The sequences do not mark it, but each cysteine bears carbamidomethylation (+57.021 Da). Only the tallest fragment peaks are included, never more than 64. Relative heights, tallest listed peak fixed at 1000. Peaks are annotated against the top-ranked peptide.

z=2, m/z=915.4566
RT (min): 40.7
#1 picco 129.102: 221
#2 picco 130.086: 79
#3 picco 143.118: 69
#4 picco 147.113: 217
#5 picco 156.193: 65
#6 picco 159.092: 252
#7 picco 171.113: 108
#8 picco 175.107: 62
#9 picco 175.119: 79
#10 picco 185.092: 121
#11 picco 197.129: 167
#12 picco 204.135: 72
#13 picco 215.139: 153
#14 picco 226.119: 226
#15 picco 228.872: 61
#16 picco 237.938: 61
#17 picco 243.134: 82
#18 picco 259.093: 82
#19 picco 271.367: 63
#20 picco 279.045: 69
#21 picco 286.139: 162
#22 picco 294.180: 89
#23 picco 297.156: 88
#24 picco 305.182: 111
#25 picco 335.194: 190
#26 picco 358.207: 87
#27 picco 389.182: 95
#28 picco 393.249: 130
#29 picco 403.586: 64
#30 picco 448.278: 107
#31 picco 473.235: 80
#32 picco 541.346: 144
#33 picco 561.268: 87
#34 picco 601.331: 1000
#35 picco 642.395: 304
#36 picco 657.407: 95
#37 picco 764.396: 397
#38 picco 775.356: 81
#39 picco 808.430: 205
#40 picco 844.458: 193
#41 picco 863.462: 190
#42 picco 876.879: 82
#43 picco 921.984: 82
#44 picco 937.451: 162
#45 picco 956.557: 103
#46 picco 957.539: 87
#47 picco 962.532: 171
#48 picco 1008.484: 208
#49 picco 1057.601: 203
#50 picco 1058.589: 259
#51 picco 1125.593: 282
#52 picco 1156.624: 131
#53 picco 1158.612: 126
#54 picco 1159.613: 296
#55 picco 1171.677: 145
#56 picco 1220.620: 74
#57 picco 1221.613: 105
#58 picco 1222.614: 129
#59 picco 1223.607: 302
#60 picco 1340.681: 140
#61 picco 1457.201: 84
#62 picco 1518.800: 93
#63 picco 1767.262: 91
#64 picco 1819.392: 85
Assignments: y1 (147.113), y2 (204.135), y3 (305.182), y6 (601.331), y7 (764.396), y8 (863.462), y9 (962.532), y10 (1125.593), y12 (1340.681), y1-H2O (129.102), y1-NH3 (130.086), y4-H2O (358.207), b2-H2O (185.092), b3-H2O (286.139), a2 (175.107), internal-PQA (297.156), internal-TTW (389.182), imm(W) (159.092)
Best candidate: TTTWSQYVVYPQATGK
Chance of being right: 99%
Close rivals: -
Precursor error: -0.5 ppm; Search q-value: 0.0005; Precursor neutral mass: 1828.899 Da

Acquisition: organism=Prevotella intermedia ATCC 25611 = DSM 20706. Experimental condition: strain: ATCC 25611. The proteins underwent trypsin digestion. Instrument of acquisition: Orbitrap Fusion Lumos.